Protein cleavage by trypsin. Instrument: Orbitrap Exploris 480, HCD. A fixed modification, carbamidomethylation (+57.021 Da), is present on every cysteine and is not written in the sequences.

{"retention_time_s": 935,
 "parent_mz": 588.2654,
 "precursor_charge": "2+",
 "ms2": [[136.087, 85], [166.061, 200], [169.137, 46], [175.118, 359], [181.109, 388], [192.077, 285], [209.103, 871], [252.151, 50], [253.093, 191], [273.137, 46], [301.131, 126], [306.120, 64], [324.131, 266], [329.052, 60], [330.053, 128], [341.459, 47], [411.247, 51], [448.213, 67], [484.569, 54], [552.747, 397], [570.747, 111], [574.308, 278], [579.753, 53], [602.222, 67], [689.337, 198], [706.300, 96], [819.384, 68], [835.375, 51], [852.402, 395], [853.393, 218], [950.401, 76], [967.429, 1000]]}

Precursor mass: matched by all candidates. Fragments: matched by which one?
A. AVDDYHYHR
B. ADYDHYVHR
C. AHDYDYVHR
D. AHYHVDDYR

C fits best.

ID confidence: 99%
Ions assigned: 175.118: y1 | 181.109: a2 | 209.103: b2 | 253.093: int HD | 306.120: b3-H2O | 324.131: b3 | 411.247: y3 | 552.747: y8++ | 574.308: y4 | 579.753: prec-NH3++ | 602.222: b5 | 689.337: y5 | 835.375: y6-NH3 | 852.402: y6 | 950.401: y7-NH3 | 967.429: y7